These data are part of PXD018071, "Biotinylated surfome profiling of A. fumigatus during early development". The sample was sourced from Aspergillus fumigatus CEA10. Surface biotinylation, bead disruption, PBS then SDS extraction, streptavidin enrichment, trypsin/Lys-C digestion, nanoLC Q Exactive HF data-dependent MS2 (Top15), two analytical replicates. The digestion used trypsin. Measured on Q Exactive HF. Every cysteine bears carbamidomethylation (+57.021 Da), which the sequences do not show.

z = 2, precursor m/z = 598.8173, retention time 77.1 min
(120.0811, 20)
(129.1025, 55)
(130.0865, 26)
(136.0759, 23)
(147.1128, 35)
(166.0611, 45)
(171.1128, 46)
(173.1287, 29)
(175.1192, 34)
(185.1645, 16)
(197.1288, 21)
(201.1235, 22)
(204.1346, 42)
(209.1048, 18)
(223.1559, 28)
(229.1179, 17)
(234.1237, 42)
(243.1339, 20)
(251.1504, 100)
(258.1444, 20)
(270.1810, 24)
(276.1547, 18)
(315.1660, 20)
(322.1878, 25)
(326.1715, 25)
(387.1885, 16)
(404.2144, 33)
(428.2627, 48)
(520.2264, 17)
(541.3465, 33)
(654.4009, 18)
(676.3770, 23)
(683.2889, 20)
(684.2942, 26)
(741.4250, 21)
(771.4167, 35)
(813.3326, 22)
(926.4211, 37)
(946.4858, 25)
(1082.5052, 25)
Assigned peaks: y1 +K (147.1128), y2 +G (204.1346), y4 +AE (404.2144), y10 (946.4858), b2 +LH (251.1504), b3 +A (322.1878), y1-18 (129.1025), y1-17 (130.0865), y3-18 (315.1660), y4-17 (387.1885), a2 (223.1559)
Call: LHAEATAVAEGK
Confidence in the match: probable
Molecular formula: C51H85N15O18 | Matched intensity: 35% | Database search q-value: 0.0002 | Source protein: 60S ribosomal protein L8 (RPL8B, A0A229YCQ1) | Species: Aspergillus fumigatus | Neutral mass: 1195.620 Da